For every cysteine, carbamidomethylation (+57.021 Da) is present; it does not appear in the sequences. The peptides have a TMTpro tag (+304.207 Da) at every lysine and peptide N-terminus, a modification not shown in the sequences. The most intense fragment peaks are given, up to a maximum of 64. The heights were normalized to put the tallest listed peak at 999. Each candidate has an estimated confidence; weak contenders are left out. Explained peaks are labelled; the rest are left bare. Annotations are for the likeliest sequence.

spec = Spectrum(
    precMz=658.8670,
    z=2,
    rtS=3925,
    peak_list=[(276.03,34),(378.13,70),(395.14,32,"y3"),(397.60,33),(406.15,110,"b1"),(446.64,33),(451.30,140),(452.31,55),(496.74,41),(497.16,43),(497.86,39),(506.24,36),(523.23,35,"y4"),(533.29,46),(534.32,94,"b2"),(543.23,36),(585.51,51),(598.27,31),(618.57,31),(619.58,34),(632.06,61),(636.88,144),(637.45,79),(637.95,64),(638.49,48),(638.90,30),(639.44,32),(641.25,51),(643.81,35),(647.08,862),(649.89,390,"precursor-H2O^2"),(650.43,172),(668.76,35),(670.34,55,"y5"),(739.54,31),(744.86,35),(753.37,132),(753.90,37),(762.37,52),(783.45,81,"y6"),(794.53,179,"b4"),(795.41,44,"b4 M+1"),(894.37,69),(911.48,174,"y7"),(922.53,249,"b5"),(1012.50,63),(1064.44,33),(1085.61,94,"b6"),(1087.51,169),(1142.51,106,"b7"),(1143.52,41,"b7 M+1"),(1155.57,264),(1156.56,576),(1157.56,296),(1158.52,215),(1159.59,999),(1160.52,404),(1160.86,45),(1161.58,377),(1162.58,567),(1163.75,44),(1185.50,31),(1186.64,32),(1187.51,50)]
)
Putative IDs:
#1 TQLFQYGR - firm
PTMs: only the fixed ones; Molecular formula: C54[13C]7H94N14[15N]2O16; Explained intensity: 20%; Cleavages seen: 7 of 7; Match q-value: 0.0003; Protein: Putative aminotransferase (KY5_6710c, A0A291QJI4)

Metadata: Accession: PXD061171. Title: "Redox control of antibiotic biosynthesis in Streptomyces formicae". Material from Streptomyces formicae was analysed. Conditions of this sample: material: whole-cell biomass; medium: SFM agar; time: 5 days growth. Protease: trypsin. Acquisition details: instrument Orbitrap Eclipse, fragmentation CID. MS2 resolution: low (0.5 m/z tolerance).